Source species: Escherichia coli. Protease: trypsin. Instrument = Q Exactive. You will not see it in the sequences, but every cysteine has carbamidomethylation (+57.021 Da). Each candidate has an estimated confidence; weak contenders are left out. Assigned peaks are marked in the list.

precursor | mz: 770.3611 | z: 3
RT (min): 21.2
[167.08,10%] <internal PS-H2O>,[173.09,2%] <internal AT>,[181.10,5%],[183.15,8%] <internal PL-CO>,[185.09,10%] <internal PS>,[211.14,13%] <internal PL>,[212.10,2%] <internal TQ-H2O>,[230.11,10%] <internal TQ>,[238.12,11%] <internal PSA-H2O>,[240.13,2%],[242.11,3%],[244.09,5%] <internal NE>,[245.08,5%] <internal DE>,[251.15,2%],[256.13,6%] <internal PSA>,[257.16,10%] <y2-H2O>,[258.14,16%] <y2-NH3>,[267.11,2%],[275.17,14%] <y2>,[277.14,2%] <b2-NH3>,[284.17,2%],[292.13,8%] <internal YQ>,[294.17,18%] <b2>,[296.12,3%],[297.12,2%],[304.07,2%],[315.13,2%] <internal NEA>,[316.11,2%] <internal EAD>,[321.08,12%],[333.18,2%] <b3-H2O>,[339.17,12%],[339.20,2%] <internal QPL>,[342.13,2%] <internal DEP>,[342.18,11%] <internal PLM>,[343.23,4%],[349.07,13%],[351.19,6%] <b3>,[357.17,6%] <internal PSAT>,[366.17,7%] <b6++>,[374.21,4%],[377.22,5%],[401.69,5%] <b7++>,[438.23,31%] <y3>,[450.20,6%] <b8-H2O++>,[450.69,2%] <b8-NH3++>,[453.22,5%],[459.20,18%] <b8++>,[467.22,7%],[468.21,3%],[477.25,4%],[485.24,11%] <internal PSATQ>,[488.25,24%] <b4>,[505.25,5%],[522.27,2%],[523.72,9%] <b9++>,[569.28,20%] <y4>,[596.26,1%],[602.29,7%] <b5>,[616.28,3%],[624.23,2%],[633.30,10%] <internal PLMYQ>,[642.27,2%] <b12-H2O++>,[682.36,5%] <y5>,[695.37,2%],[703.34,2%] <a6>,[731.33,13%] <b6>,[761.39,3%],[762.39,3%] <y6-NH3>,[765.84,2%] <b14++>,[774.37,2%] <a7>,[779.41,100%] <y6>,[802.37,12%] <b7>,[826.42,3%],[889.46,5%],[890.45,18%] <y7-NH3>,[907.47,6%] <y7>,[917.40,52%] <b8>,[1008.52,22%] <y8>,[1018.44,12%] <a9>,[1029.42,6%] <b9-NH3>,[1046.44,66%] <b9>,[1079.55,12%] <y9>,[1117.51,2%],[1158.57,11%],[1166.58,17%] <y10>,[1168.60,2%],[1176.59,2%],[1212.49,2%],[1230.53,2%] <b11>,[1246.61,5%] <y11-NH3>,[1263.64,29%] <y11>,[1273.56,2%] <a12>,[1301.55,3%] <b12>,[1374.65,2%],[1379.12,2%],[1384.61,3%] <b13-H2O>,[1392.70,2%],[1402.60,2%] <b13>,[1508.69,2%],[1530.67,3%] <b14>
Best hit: RHGHNEADEPSATQPLMYQK, firm, 99%
PTMs: none; Formula: C97H149N31O33S; Monoisotopic mass: 2308.0655 Da; Error: -1.7 ppm; Explained intensity: 84%; Bond coverage: 17 of 19; Species: Escherichia coli; Neutral mass: 2308.061 Da; Order not shown by the fragments: R1-H2, Q19-K20